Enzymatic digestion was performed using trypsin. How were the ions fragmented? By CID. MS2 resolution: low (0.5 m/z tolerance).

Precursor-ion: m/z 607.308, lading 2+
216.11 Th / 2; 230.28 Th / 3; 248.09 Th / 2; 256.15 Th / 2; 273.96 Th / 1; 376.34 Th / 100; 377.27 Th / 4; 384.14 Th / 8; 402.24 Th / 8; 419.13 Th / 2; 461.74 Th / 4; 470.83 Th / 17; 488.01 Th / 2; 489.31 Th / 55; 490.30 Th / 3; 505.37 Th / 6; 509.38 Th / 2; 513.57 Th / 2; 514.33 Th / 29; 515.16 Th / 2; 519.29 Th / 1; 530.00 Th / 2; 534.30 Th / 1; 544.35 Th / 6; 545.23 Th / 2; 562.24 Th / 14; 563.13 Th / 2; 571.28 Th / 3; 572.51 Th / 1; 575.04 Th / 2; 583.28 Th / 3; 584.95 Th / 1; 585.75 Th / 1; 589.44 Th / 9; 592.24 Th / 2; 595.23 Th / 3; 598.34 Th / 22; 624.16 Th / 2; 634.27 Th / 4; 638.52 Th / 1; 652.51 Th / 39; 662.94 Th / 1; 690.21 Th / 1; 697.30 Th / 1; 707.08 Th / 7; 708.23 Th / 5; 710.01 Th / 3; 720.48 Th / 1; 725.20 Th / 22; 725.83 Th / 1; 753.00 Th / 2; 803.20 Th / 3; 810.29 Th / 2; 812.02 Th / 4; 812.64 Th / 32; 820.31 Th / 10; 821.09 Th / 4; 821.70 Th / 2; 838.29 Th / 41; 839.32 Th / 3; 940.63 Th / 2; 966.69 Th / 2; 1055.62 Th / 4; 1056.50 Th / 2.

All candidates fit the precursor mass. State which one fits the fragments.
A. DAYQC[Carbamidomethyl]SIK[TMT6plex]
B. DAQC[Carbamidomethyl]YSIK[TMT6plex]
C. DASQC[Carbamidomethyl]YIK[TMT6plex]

DASQC[Carbamidomethyl]YIK[TMT6plex] (C).

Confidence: 99%
Matched peaks:
m/z 376.34: y1
m/z 489.31: y2
m/z 652.51: y3
m/z 812.64: y4
m/z 940.63: y5
m/z 470.83: y5^2
m/z 514.33: y6^2
m/z 402.24: b4
m/z 562.24: b5
m/z 725.20: b6
m/z 838.29: b7
m/z 256.15: b3-H2O
m/z 384.14: b4-H2O
m/z 544.35: b5-H2O
m/z 820.31: b7-H2O
m/z 810.29: a7
m/z 598.34: precursor-H2O^2
m/z 377.27: y1 iso1
m/z 490.30: y2 iso1
m/z 563.13: b5 iso1
m/z 839.32: b7 iso1